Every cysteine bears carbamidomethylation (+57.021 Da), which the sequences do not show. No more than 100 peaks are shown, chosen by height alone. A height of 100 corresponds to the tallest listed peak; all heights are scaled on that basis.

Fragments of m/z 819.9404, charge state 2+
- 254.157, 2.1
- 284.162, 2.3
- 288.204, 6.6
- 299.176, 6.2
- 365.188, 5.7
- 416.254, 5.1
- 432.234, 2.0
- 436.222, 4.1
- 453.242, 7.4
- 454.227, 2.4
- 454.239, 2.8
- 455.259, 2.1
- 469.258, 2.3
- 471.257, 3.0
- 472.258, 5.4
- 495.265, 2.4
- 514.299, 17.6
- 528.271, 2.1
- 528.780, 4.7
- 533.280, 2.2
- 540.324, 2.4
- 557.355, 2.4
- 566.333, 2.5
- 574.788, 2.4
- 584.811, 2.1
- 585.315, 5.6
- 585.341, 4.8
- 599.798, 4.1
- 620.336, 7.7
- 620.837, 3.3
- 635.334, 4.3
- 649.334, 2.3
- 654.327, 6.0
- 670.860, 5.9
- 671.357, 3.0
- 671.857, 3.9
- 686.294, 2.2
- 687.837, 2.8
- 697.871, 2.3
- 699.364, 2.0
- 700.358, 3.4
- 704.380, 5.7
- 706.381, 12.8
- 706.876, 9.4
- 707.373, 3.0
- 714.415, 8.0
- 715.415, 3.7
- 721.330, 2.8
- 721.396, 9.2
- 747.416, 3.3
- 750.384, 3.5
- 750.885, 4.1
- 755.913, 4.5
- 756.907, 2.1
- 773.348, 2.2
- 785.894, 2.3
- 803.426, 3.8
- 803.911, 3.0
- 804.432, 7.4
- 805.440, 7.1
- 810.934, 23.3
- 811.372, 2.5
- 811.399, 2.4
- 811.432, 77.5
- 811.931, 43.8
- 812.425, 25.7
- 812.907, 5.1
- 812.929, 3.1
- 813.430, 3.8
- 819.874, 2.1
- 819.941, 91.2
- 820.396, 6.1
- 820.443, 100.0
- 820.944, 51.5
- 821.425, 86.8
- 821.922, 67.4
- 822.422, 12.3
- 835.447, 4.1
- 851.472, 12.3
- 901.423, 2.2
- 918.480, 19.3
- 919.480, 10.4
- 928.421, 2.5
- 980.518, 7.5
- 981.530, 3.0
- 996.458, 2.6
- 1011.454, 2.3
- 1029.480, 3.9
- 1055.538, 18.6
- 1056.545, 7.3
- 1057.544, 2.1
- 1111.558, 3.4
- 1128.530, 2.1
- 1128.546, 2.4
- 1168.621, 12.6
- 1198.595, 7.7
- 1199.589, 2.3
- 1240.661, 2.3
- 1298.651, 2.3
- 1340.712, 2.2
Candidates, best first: {"QVATALHNGLTFNPR": "confident, 99%"}
Formula: C72H115N23O21 | Precursor mass error: +1.5 ppm | Explained intensity: 57% | Backbone bonds with an ion: 10 of 14 | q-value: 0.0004 | Precursor neutral mass: 1637.866 Da | Order taken from the database: L10-T11, F12-R15
Matched peaks: 299.176 b3; 453.242 b5-H2O; 454.227 b5-NH3; 471.257 b5; 528.271 y9++; 533.280 y4; 566.333 b6-H2O; 584.811 y10++; 620.336 y11++; 620.837 y11++ isotope; 670.860 y12++; 671.357 y12++ isotope; 671.857 y12++ 2nd isotope; 697.871 y13-NH3++; 704.380 b7-NH3; 706.381 y13++; 721.396 b7; 747.416 y6; 755.913 y14++; 804.432 y7; 805.440 y7 isotope; 810.934 parent-H2O++; 811.432 parent-NH3++; 811.931 parent-NH3++ isotope; 819.941 parent++; 820.443 parent++ isotope; 820.944 parent++ 2nd isotope; 835.447 b8; 918.480 y8; 919.480 y8 isotope; 1055.538 y9; 1056.545 y9 isotope; 1057.544 y9 2nd isotope; 1168.621 y10; 1340.712 y12

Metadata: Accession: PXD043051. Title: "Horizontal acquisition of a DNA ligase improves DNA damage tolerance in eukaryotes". The biological material was derived from Adineta vaga. Sample conditions: material: whole animal soluble protein extract. The protein sample was treated with trypsin for digestion. The instrument in this experiment was timsTOF Pro.